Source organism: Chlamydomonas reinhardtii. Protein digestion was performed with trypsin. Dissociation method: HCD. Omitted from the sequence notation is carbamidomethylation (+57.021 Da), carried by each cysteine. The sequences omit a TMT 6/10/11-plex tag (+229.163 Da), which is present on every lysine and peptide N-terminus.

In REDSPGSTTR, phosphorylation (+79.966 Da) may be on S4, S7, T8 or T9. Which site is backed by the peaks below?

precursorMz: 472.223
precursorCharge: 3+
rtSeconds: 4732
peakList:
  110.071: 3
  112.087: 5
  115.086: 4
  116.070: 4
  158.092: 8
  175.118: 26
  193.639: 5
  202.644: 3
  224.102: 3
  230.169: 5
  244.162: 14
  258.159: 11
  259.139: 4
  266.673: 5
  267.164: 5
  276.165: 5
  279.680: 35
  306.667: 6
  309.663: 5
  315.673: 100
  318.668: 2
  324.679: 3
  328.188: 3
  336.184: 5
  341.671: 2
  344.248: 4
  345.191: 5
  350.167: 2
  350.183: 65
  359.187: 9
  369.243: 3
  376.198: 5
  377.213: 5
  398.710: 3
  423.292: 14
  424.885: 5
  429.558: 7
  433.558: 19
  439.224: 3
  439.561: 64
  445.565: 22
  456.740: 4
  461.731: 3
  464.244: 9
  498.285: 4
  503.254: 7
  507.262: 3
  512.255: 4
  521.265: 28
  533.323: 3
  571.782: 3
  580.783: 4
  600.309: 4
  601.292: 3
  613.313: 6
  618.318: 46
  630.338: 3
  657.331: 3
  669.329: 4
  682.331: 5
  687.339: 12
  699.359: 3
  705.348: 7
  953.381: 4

The site that agrees with y(6)++ at 309.663, y(4) at 464.244 and y(6) at 618.318 is S4 and not S7. The modification must be on S4, not on T8, to fit y(3) at 377.213, y(4) at 464.244 and y(6) at 618.318. Evidence: y(2) at 276.165, y(4) at 464.244 and y(6) at 618.318. Fits S4. Does not fit T9. The site is S4, and the peptide is written REDS[Phospho]PGSTTR.

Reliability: 99%
Fragment annotation:
  112.087 R-NH3 immonium
  158.092 y(1)-NH3
  175.118 y(1)
  193.639 b(1)++
  230.169 cleaved tag
  258.159 b(2)++
  259.139 y(2)-NH3
  276.165 y(2)
  306.667 b(3)-H2O++
  309.663 y(6)++
  315.673 b(3)++
  350.183 b(4)-H3PO4++
  377.213 y(3)
  398.710 b(5)-H3PO4++
  439.561 parent-H3PO4+++
  464.244 y(4)
  498.285 b(2)-NH3
  503.254 y(5)-H2O
  521.265 y(5)
  571.782 b(9)-H3PO4++
  600.309 y(6)-H2O
  601.292 y(6)-NH3
  613.313 b(3)-NH3
  618.318 y(6)
  630.338 b(3)
  687.339 y(7)-H3PO4
  699.359 b(4)-H3PO4